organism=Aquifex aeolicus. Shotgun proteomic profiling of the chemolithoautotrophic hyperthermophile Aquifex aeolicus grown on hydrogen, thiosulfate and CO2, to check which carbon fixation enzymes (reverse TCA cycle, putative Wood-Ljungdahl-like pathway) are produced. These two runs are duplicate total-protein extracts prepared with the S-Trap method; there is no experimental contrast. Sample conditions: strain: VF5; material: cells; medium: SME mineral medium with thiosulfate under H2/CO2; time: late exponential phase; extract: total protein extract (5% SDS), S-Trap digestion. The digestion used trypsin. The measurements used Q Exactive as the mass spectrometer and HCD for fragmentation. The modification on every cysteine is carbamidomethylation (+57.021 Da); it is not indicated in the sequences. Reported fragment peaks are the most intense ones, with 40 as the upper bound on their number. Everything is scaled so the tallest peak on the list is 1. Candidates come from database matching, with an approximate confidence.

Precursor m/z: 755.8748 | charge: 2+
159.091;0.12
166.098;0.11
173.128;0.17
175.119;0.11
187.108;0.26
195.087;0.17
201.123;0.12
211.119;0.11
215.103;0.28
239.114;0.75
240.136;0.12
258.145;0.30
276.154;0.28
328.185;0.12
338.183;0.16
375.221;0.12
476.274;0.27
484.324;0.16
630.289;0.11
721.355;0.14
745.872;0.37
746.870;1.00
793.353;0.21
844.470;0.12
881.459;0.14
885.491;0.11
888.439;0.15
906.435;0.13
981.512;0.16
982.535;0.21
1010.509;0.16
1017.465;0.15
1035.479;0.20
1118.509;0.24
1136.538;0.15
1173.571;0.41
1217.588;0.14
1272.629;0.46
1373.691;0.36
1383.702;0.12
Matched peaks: 276.154 = y_2, 375.221 = y_3, 476.274 = y_4, 881.459 = y_7, 1010.509 = y_8, 1173.571 = y_9, 1272.629 = y_10, 1373.691 = y_11, 239.114 = b_2, 338.183 = b_3, 630.289 = b_5, 793.353 = b_6, 906.435 = b_7, 1035.479 = b_8, 1136.538 = b_9, 258.145 = y_2-H2O, 888.439 = b_7-H2O, 1017.465 = b_8-H2O, 1118.509 = b_9-H2O, 1217.588 = b_10-H2O, 211.119 = a_2, 746.870 = precursor-H2O++, 173.128 = int(TV-CO), 201.123 = int(TV)
Best match: HTVYEYLETVEK
Est. probability: 99%
Modified residues: none | Calculated mass: 1509.7351 Da | Precursor mass error: -0.1 ppm | Explained intensity: 70% | Species: Aquifex aeolicus